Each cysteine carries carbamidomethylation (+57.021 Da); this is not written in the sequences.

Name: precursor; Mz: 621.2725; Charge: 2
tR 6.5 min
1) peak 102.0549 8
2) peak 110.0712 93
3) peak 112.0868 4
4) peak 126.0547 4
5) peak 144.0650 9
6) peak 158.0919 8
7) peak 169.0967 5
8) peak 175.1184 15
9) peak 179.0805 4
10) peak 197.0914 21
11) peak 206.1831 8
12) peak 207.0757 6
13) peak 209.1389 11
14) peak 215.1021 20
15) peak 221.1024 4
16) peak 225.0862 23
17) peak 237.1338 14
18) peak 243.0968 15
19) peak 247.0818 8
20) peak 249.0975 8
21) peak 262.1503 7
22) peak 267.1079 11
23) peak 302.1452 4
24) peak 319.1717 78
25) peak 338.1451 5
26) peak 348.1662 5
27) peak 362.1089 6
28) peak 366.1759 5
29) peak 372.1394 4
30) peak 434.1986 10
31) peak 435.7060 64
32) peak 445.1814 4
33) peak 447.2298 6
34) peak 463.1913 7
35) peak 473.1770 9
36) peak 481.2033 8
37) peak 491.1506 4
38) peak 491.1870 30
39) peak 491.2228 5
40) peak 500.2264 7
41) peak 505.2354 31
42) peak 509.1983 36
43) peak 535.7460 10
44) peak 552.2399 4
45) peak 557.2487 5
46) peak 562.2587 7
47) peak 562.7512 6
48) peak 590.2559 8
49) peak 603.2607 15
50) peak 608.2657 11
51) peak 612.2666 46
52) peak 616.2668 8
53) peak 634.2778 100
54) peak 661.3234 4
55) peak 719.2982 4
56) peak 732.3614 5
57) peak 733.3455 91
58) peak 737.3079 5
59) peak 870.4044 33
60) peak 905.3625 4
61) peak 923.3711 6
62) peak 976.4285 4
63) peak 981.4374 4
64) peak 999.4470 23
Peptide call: (+42.01)-EAEHVEADSGR, 80%
Observed mass: 1240.530 Da
Marked peaks: Imm-E = 102.0549, Imm-H = 110.0712, Imm-R-NH3 = 112.0868, a(1) = 144.0650, y(1)-NH3 = 158.0919, y(1) = 175.1184, internal HV-CO = 209.1389, a(2) = 215.1021, b(2)-H2O = 225.0862, internal HV = 237.1338, b(2) = 243.0968, internal EH-H2O = 249.0975, internal EH = 267.1079, y(3)-NH3 = 302.1452, y(3) = 319.1717, internal AEH = 338.1451, internal EHV-H2O = 348.1662, internal EHV = 366.1759, b(3) = 372.1394, y(4) = 434.1986, y(8)++ = 435.7060, a(4) = 481.2033, b(4)-H2O = 491.1870, y(9)-H2O++ = 491.2228, y(9)++ = 500.2264, y(5) = 505.2354, b(4) = 509.1983, y(10)++ = 535.7460, b(5)-H2O = 590.2559, b(5) = 608.2657, precursor-H2O++ = 612.2666, y(6)-H2O = 616.2668, y(6) = 634.2778, b(6)-H2O = 719.2982, y(7) = 733.3455, b(6) = 737.3079, y(8) = 870.4044, b(8)-H2O = 905.3625, b(8) = 923.3711, y(9)-H2O = 981.4374, y(9) = 999.4470

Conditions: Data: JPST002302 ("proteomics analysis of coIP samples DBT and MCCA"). The origin of the sample is Mus musculus. Recorded for this sample: treatment: anti-MCCA antibody pull-down. The sample was digested using trypsin. Acquired on Q Exactive with HCD.